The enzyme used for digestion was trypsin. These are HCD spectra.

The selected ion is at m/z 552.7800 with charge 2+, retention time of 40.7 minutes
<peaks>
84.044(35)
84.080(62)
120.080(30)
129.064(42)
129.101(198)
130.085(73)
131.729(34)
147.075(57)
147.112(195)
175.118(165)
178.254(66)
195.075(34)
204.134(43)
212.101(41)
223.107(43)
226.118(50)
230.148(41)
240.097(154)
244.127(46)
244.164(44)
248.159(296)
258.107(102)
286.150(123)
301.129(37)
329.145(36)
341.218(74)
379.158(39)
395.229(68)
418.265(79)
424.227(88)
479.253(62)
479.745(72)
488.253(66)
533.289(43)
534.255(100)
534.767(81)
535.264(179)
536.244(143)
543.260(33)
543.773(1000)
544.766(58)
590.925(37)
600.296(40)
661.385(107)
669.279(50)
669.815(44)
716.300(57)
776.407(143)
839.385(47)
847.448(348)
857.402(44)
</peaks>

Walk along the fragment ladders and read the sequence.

The precursor appears at m/z 552.7800 with charge 2+; its neutral mass is 1103.545 Da.

y ions in order from the C-terminus, measured from water plus a proton (19.018):
y1 147.112: +128.094 = K
y2 248.159: +101.047 = T
y4 418.265: +170.106 = a gap that could be A + V, or G + L/I
y5 533.289: +115.024 = D
y6 661.385: +128.096 = K
y7 776.407: +115.022 = D
y8 847.448: +71.041 = A
From the end of the y ladder to the whole peptide (MH+): 257.10 = a gap that could be A + W, or E + Q

Reading the b ions from the N-terminus, with a proton (1.007) as the start:
b2 258.107: +257.100 = a gap that could be A + W, or E + Q
b3 329.145: +71.038 = A
b(n) 857.402: +528.257 = a gap, not read here
MH+ minus water minus the last b ion: 229.14 = a gap that could be K + T

Result: [257.100]ADKD[170.106]TK, incomplete where a mass is shown.

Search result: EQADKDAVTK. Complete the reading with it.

EQ weighs 257.101, for the gap of 257.100.
AV weighs 170.106, for the gap of 170.106.
Its calculated mass is 1103.546 Da, and the precursor gives 1103.545.

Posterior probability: 99%
Peak labels:
543.773	precursor-H2O²⁺
847.448	y8
248.159	y2
129.101	y1-H2O
147.112	y1
240.097	b2-H2O
776.407	y7
661.385	y6
258.107	b2
424.227	y8²⁺
418.265	y4
130.085	y1-NH3
479.745	y9-NH3²⁺
488.253	y9²⁺
479.253	y9-H2O²⁺
84.080	Imm-K-NH3
669.279	b6-H2O
839.385	b8-H2O
244.127	internal DK
857.402	b8
533.289	y5
230.148	y2-H2O
329.145	b3
84.044	Imm-E-H2O